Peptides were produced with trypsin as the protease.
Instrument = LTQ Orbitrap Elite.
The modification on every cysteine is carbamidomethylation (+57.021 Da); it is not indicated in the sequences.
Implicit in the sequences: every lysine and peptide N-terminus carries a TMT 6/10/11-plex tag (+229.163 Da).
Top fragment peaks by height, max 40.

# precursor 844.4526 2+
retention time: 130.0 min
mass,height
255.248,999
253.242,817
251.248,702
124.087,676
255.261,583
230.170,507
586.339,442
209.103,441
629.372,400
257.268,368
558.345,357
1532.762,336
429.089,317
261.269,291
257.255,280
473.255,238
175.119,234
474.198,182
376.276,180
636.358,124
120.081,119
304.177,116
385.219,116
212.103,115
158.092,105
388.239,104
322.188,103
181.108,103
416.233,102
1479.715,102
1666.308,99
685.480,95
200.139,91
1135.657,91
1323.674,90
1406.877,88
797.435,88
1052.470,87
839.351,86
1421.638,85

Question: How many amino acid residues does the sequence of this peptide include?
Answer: Length: 13 residues.

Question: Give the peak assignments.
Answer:
- 175.119: y1
- 629.372: y5
- 416.233: b2
- 473.255: b3
- 586.339: b4
- 797.435: b6
- 158.092: y1-17
- 385.219: y3-17
- 388.239: a2
- 558.345: a4
- 120.081: Imm-F
- 230.170: cleaved tag

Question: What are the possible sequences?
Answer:
- GEGLPNFDNINIR [99%]

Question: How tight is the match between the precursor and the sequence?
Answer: A theoretical m/z of 844.4519 puts the error at +0.8 ppm.

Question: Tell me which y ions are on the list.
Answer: y1 and y5.

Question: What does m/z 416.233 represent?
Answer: The peak at m/z 416.233 is the ion b2, which here means the first 2 residues (GE), charge 1+.